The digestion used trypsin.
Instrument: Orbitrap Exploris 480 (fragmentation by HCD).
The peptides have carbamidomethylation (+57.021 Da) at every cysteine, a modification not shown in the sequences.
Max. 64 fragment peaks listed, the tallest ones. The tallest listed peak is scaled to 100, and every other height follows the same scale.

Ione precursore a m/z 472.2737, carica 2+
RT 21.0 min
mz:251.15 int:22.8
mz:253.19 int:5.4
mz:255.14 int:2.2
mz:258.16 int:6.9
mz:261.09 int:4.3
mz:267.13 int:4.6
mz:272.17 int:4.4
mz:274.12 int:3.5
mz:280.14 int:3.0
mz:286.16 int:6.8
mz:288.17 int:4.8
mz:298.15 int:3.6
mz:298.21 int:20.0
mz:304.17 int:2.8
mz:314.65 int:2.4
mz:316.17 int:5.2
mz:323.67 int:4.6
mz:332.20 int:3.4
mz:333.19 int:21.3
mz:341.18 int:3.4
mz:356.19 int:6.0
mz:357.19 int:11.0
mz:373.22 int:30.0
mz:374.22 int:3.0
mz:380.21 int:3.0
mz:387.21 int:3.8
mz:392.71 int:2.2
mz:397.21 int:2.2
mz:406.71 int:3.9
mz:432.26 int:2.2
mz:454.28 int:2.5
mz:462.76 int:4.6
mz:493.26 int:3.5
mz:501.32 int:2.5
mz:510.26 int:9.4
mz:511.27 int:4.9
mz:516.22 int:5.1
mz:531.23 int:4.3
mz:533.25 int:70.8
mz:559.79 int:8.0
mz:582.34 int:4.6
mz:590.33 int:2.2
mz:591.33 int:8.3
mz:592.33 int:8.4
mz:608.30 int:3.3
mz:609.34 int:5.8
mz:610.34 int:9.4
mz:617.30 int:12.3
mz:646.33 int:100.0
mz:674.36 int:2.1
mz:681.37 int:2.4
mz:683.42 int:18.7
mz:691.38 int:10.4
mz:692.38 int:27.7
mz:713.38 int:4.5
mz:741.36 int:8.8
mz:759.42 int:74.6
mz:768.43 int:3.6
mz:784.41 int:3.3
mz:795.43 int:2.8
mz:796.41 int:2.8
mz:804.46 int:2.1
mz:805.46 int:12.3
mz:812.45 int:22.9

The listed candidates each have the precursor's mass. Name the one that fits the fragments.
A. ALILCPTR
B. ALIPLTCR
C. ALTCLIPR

Choice A, ALILCPTR. Matched b and y ions stand at 8 for A, 5 for B and 3 for C.

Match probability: 95%
Marked peaks: 267.13 = y4++, 274.12 = int(LC), 298.21 = b3, 323.67 = y5++, 356.19 = y3-NH3, 373.22 = y3, 380.21 = y6++, 387.21 = int(ILC), 516.22 = y4-NH3, 533.25 = y4, 646.33 = y5, 759.42 = y6